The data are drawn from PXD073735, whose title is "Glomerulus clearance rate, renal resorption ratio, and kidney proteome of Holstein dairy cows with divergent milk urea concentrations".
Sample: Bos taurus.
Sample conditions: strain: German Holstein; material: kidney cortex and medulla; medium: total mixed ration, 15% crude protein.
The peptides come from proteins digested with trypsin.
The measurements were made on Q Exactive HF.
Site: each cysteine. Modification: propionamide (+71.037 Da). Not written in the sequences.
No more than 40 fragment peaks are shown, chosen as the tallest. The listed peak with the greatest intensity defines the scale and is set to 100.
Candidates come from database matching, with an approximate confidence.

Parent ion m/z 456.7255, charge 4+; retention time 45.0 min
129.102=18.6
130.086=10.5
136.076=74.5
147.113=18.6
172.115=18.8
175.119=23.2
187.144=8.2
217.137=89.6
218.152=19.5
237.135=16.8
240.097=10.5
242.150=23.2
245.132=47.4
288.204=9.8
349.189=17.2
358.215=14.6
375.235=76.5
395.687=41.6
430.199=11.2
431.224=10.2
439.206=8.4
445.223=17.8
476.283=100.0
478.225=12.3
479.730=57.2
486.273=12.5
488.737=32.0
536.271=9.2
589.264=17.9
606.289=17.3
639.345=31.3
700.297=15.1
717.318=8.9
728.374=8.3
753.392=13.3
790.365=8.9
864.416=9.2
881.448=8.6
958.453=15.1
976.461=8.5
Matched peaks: 147.11 y1 +K, 218.15 y2 +A, 349.19 y3 +M, 478.23 y4 +E, 606.29 y5 +Q, 237.14 b2 +VH, 790.37 b7, 395.69 b7++, 445.22 b8++ +V, 976.46 b9 +S, 488.74 b9++, 129.10 y1-H2O, 130.09 y1-NH3, 589.26 y5-NH3, 717.32 y6-H2O, 958.45 b9-H2O, 479.73 b9-H2O++, 536.27 b10-H2O++
Top candidate: VHMGHLDVSLEQEMAK - 0.99
Chemical formula: C77H126N22O25S2
Calculated mass: 1822.8706 Da
Intensity explained: 36%
Bonds covered: 9 of 15
Order not shown by the fragments: V1-H2, M3-D7, L10-E11